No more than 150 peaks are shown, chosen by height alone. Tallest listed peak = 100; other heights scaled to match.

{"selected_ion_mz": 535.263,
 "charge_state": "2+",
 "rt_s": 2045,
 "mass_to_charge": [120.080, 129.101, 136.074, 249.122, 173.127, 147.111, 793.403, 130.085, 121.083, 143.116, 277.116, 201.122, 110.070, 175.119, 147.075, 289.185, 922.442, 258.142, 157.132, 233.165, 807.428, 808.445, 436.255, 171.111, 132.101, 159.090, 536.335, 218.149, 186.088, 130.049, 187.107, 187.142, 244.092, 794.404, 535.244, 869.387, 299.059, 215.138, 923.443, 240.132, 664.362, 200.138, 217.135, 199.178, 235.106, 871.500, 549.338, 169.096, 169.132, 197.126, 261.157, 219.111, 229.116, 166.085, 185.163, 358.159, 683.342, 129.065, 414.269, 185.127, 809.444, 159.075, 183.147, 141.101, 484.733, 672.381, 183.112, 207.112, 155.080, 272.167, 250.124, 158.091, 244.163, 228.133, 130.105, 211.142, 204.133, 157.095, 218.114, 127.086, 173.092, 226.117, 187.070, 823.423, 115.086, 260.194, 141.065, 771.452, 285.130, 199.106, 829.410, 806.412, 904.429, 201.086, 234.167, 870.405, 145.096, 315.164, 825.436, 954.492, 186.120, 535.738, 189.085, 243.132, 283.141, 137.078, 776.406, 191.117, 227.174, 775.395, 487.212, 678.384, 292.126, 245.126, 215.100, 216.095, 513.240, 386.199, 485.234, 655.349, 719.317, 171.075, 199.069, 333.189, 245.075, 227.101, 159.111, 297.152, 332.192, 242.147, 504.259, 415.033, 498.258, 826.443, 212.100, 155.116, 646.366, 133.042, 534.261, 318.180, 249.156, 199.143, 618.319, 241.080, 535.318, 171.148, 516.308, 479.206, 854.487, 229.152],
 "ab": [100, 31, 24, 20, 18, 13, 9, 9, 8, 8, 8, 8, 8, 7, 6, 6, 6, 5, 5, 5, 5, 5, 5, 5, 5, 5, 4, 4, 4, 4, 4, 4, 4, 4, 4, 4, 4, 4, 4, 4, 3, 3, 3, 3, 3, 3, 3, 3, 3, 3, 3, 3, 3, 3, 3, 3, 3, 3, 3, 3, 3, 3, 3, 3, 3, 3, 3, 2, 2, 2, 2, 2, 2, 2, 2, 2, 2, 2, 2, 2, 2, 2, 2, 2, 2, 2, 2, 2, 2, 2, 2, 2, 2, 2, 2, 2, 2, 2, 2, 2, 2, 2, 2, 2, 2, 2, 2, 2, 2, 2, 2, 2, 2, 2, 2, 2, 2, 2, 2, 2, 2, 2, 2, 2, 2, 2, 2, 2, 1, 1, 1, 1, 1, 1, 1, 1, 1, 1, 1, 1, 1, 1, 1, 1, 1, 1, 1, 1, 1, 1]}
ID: FEEDLFAAK
Certainty: 99%
Next best: none found
Molecular formula: C50H72N10O16 | Calculated monoisotopic mass: 1068.5128 Da | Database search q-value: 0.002 | Order not shown by the fragments: none
Peak annotations: 120.080 = F immonium, 129.101 = y1-H2O, 249.122 = a2, 147.111 = y1, 793.403 = y7, 130.085 = y1-NH3, 121.083 = F immonium M+1, 277.116 = b2, 201.122 = y2-NH3, 289.185 = y3, 922.442 = y8, 436.255 = y4, 218.149 = y2, 794.404 = y7 M+1, 923.443 = y8 M+1, 664.362 = y6, 200.138 = y2-H2O, 549.338 = y5, 358.159 = internal EDL, 250.124 = a2 M+1, 130.105 = y1-H2O M+1, 904.429 = y8-H2O, 775.395 = y7-H2O, 332.192 = internal LFA

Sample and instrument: Experimental condition: organism: human gut metagenome; material: feces (ex vivo cultured gut microbiota). The proteins were cleaved with trypsin. Data were collected with HCD fragmentation on Orbitrap Exploris 480.